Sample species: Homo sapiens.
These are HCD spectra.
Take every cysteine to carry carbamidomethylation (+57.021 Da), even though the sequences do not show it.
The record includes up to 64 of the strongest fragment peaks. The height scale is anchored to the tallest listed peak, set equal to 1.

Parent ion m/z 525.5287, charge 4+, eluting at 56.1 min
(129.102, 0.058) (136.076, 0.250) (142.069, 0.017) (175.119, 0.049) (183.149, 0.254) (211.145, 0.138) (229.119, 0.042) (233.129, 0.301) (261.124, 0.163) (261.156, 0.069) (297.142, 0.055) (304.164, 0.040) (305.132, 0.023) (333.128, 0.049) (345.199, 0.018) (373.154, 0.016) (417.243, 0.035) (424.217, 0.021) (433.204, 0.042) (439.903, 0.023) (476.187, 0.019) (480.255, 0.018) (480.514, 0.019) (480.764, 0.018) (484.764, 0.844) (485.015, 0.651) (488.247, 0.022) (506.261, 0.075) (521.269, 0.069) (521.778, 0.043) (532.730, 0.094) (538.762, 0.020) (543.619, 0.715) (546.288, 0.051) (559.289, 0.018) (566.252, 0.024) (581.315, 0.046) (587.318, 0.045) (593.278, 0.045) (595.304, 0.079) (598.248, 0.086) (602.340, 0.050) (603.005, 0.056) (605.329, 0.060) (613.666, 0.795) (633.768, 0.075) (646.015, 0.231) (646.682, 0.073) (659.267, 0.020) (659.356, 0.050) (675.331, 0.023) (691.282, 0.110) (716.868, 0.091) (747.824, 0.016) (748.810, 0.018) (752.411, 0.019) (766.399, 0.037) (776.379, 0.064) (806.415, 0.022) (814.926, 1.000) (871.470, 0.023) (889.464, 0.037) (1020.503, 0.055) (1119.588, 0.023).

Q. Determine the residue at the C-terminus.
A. Residue: methionine (M).

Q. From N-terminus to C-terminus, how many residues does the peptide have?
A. A total of 17 residues.

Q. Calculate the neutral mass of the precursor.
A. 2098.086 Da, found by subtracting 1.00728 from the m/z and multiplying the difference by 4.

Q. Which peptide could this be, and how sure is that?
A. YPPLPVDKLEEEINRRM
Probability: 0.99

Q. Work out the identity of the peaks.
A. 345.199 y5 2+, 538.762 y8 2+, 595.304 y9 2+, 659.356 y10 2+, 439.903 y10 3+, 716.868 y11 2+, 766.399 y12 2+, 814.926 y13 2+, 543.619 y13 3+, 871.470 y14 2+, 581.315 y14 3+, 613.666 y15 3+, 646.015 y16 3+, 484.764 y16 4+, 261.124 b2, 806.415 y13-NH3 2+, 233.129 a2, 521.269 precursor-NH3 4+, 183.149 internal PL-CO, 211.145 internal PL, 136.076 imm. Y, 485.015 y16 4+ M+1